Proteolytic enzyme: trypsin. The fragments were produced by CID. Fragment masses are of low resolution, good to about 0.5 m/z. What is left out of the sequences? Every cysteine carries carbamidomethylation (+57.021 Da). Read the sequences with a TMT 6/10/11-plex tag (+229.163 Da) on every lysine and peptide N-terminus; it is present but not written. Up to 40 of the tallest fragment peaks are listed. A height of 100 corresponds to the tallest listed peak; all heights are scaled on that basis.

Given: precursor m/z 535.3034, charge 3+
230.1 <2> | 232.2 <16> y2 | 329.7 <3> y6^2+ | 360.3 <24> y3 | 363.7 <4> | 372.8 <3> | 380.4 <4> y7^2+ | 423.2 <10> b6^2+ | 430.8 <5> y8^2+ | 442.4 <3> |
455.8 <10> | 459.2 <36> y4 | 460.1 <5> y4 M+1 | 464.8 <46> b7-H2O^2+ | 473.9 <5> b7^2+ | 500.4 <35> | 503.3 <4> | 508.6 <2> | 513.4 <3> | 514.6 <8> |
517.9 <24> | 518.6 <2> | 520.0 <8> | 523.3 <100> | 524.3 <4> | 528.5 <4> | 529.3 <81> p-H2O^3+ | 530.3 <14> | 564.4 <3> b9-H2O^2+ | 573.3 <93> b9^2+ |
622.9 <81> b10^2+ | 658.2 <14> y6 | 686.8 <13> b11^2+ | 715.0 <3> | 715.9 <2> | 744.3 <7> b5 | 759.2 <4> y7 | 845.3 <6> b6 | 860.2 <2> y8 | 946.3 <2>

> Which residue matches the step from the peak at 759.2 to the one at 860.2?
Gap of 101.0 observed, consistent with residue mass 101.0 for threonine (T).

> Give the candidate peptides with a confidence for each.
IQTTATTQAVQGR
P(correct): 99%
Next best: nothing close

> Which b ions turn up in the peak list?
b5, b6, b7, b9, b10 and b11.

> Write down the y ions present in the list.
y2, y3, y4, y6, y7 and y8.

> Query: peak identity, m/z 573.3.
For m/z 573.3, the assignment is b9^2+: the first 9 residues (IQTTATTQA), charge 2+.